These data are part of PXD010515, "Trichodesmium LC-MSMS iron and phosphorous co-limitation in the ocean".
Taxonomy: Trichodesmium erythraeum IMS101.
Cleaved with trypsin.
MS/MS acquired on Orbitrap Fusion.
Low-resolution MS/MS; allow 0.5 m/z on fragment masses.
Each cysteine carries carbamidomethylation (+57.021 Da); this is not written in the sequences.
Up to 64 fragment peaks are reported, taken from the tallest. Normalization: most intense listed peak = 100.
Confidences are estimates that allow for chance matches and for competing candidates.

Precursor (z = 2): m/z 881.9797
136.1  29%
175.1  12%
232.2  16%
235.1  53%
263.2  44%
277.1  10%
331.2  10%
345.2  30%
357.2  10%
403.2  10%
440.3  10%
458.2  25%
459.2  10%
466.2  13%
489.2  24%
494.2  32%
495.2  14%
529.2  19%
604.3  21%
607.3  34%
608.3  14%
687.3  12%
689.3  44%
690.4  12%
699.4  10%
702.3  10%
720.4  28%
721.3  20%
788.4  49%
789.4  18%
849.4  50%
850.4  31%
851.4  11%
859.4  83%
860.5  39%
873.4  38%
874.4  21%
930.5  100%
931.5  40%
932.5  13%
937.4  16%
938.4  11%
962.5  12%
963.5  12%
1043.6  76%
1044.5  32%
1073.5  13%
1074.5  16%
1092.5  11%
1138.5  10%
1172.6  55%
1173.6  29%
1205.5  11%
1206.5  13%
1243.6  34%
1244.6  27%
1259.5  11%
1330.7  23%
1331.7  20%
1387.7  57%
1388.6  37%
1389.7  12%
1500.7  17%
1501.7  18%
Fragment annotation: y9 (930.5) | y8 (859.4) | y10 (1043.6) | y14 (1387.7) | y11 (1172.6) | a2 (235.1) | y7 (788.4) | b2 (263.2) | y6 (689.3) | y9 M+1 (931.5) | y8 M+1 (860.5) | precursor-H2O 2+ (873.4) | y14 M+1 (1388.6) | y12 (1243.6) | y10 M+1 (1044.5) | y3 (345.2) | y11 M+1 (1173.6) | imm(Y) (136.1) | b7 (720.4) | y12 M+1 (1244.6) | y4 (458.2) | y13 (1330.7) | y13 M+1 (1331.7) | y5 (529.2) | y7 M+1 (789.4) | y15 M+1 (1501.7) | y15 (1500.7) | y2 (232.2) | b11 (1074.5) | a12 (1206.5) | y9 2+ (466.2) | y6 M+1 (690.4) | y1 (175.1) | b7-H2O (702.3) | y4-H2O (440.3) | y4 M+1 (459.2)
First choice: VYLGSAELAAVCALLGR
Match probability: 0.99
Formula: C78H131N21O23S
Mass error: +0.1 ppm
Intensity explained: 72%
Cleavages seen: 15 of 16
Source protein: Aconitate hydratase B (Tery_0664, Q118H1)
Location: 792-808
Order taken from the database: V1-Y2